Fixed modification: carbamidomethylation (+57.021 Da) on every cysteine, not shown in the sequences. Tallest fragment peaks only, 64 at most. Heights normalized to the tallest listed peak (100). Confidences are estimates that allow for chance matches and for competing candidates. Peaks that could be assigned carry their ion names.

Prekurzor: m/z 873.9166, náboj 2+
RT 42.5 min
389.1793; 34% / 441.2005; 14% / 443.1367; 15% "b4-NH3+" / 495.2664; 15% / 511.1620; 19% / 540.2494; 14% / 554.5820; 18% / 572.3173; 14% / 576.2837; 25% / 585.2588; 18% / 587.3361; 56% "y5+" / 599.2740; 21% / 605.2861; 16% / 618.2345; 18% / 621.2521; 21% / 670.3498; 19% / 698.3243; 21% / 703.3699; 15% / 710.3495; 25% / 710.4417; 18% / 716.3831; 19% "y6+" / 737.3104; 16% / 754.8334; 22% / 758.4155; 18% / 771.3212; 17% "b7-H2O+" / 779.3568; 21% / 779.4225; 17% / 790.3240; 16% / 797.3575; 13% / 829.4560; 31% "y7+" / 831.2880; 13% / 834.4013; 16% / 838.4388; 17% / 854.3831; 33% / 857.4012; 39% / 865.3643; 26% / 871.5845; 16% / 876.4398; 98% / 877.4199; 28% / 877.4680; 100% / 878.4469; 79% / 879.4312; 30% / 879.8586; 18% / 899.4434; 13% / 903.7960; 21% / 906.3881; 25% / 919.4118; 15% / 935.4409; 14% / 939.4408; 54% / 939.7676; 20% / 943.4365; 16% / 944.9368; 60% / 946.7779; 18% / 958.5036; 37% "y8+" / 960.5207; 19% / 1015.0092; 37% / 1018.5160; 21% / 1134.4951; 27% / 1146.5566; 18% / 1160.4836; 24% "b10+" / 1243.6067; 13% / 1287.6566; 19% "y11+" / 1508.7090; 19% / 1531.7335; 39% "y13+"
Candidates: {"SQDESELELEPELTK": 0.90}
Modifications: none
Monoisotopic mass: 1745.8207 Da
Precursor mass error: -1.2 ppm
Matched intensity: 16%
Backbone bonds with an ion: 6 of 14
Measured neutral mass: 1745.819 Da
Order not fixed by the main ion series: S1-Q2, D3-E4, S5-L7, P11-K15

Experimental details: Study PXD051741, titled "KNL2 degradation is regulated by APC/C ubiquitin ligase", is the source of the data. Sample organism: Arabidopsis thaliana. Recorded for this sample: extract: IgG bead affinity purification, in-gel tryptic digest. The protein sample was treated with trypsin for digestion. These spectra were measured on maXis.